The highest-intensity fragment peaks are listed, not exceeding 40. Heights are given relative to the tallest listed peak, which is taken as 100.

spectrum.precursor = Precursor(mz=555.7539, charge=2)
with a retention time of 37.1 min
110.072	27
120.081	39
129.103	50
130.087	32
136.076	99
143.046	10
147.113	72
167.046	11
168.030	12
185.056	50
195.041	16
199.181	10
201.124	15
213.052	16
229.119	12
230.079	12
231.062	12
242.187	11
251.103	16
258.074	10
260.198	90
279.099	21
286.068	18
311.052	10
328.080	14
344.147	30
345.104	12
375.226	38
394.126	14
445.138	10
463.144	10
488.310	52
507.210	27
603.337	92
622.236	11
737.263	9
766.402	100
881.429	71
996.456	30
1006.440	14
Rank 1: NN(deam)DYDLDLK 80%; alternatively N(deam)NDYDLDLK 20%
Localization is not certain.
Source protein: External NADH-ubiquinone oxidoreductase 1, mitochondrial (NDE1, P40215)
Protein positions: 206-214
Organism: Saccharomyces cerevisiae
Precursor neutral mass: 1109.493 Da
Peak labels (top candidate): 147.113 y1, 260.198 y2, 375.226 y3, 488.310 y4, 603.337 y5, 766.402 y6, 881.429 y7, 996.456 y8, 230.079 b2, 345.104 b3, 129.103 y1-H2O, 130.087 y1-NH3, 242.187 y2-H2O, 213.052 b2-NH3, 328.080 b3-NH3, 201.124 int. DL-CO, 229.119 int. DL, 231.062 int. N(deam)D, 251.103 int. DY-CO, 279.099 int. DY, 344.147 int. DLD, 394.126 int. N(deam)DY, 507.210 int. DYDL, 136.076 immonium Y

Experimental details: In terms of species, the sample is from Saccharomyces cerevisiae. Experimental condition: material: mitochondria; genotype: fmp40 deletion; method: Orbitrap Exploris 480, DDA positive mode. The proteins underwent trypsin digestion. Acquired with HCD fragmentation.